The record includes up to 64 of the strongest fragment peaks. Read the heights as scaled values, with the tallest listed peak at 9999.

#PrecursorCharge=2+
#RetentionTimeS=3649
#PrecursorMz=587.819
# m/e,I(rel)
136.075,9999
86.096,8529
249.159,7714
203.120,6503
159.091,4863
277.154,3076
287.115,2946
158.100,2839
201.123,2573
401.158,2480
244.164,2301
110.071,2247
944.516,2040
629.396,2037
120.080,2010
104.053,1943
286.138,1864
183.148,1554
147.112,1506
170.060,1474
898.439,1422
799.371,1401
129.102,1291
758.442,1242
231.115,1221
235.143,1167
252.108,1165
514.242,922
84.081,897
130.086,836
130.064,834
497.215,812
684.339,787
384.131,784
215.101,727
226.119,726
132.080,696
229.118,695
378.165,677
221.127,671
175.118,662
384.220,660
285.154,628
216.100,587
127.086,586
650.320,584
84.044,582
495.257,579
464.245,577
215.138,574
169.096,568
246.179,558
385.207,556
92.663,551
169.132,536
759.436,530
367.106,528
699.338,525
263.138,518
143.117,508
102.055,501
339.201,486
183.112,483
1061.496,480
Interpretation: MVWEGLNVVK, 85%
Molecular formula: C54H87N13O14S | Calculated mass: 1173.6216 Da | Backbone bonds with an ion: 5 of 9 | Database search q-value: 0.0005 | Precursor neutral mass: 1173.623 Da | Termini: one end was not made by the enzyme
Marked peaks: immonium L/I at 86.10; a2 at 203.12; immonium W at 159.09; y8 at 944.52; y6 at 629.40; immonium M at 104.05; y1 at 147.11; y1-H2O at 129.10; y7 at 758.44; b2 at 231.12; immonium K-NH3 at 84.08; y1-NH3 at 130.09; int(GLNV) at 384.22; int(GLN) at 285.15; immonium E-H2O at 84.04; y8-NH3 2+ at 464.25; y2 at 246.18; immonium E at 102.06

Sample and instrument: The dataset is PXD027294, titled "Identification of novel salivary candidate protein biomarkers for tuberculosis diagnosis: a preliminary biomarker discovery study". Species sampled: Homo sapiens. Sample details: material: saliva. The protease used was trypsin. Acquisition: HCD on Q Exactive.